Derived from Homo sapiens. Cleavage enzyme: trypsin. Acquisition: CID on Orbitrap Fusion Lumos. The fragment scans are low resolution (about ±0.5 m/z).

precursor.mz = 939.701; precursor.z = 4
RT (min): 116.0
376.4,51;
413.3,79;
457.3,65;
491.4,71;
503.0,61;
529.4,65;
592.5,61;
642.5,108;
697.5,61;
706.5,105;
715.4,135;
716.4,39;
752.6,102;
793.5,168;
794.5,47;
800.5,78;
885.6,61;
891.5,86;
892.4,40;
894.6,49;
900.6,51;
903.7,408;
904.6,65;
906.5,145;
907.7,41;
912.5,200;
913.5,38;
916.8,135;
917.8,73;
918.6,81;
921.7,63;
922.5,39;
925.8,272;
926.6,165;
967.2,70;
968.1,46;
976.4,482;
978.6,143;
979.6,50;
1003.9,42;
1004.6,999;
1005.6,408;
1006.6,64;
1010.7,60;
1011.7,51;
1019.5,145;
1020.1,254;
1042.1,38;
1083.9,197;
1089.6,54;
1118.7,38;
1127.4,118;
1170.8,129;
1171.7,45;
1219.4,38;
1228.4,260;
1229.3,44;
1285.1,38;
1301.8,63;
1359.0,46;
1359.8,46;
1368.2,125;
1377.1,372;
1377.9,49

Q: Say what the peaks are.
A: {"376.4": "y1", "491.4": "y2", "592.5": "y3", "706.5": "y4", "793.5": "y5", "921.7": "y6", "978.6": "y7", "697.5": "y11^2", "925.8": "y15^2", "976.4": "y16^2", "1019.5": "y17^2", "1083.9": "y18^2", "1127.4": "y19^2", "1170.8": "y20^2", "1228.4": "y21^2", "1377.1": "y24^2", "529.4": "b3", "891.5": "b6", "1004.6": "b7", "1301.8": "b10", "752.6": "b12^2", "903.7": "b15^2", "1089.6": "y8-NH3", "894.6": "b15-H2O^2", "794.5": "y5 13C", "892.4": "b6 13C", "922.5": "y6 13C", "979.6": "y7 13C", "1005.6": "b7 13C"}

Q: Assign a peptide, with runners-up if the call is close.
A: (tmt)-EAVSDC(cam)IPSLDSSQSTPTEELSSQGQSNTDK(tmt) [very strong]

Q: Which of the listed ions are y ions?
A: y1, y2, y3, y4, y5, y6, y7, y11, y15, y16, y17, y18, y19, y20, y21 and y24.

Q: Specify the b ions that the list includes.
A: b3, b6, b7, b10, b12 and b15.

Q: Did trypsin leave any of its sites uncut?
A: No missed sites.